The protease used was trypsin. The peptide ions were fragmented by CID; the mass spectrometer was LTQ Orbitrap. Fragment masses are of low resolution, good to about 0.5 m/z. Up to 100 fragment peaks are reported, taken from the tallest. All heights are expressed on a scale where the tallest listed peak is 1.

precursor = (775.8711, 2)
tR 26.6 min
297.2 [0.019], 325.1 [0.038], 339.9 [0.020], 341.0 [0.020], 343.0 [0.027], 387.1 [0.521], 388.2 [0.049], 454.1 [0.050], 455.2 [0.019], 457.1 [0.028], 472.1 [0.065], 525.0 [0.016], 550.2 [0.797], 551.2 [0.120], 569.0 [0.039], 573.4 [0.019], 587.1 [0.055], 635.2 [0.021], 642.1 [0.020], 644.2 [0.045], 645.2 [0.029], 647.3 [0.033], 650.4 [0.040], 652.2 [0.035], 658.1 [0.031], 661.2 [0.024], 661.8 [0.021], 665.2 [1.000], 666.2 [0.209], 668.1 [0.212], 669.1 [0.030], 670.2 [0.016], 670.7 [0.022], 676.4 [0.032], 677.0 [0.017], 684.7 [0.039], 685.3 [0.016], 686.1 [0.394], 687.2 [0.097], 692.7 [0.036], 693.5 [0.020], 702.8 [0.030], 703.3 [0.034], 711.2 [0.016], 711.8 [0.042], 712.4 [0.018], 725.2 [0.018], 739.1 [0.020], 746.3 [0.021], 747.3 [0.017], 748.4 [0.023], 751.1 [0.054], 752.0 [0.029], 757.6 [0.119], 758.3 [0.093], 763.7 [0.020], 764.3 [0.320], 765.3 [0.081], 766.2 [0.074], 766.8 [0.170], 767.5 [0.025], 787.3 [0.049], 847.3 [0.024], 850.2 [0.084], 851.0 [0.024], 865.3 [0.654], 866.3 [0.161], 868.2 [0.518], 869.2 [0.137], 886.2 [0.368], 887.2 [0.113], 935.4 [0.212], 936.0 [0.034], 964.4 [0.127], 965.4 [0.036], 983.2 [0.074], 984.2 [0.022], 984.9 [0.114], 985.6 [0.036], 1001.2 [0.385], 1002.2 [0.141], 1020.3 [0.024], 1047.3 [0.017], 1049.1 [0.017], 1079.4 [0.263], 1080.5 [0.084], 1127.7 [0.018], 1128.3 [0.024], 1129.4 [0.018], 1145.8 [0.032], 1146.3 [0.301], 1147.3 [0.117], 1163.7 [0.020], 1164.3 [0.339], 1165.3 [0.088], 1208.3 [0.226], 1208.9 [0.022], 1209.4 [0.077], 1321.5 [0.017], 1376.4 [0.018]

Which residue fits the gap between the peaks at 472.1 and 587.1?
The match is aspartate (D): gap 115.0, residue mass 115.0.

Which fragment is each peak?
387.1: y3 +PDR, 550.2: y4 +Y, 665.2: y5 +D, 764.3: y6 +V, 865.3: y7 +T, 964.4: y8 +V, 1079.4: y9 +D, 1208.3: y10 +E, 711.8: y12 2+ +TI, 472.1: b5, 587.1: b6 +D, 686.1: b7 +V, 787.3: b8 +T, 647.3: y5-H2O, 746.3: y6-H2O, 847.3: y7-H2O, 325.1: b4-H2O, 454.1: b5-H2O, 766.8: precursor-H2O 2+, 388.2: y3 isotope, 455.2: b5-H2O isotope, 551.2: y4 isotope, 666.2: y5 isotope, 687.2: b7 isotope, 765.3: y6 isotope, 866.3: y7 isotope, 965.4: y8 isotope, 1080.5: y9 isotope

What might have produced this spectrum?
#1 GATIEDVTVDYPDR 0.99

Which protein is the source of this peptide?
Phenylalanine--tRNA ligase beta subunit (pheT, Q9HMK3, Halobacterium salinarum), residues 264 to 277.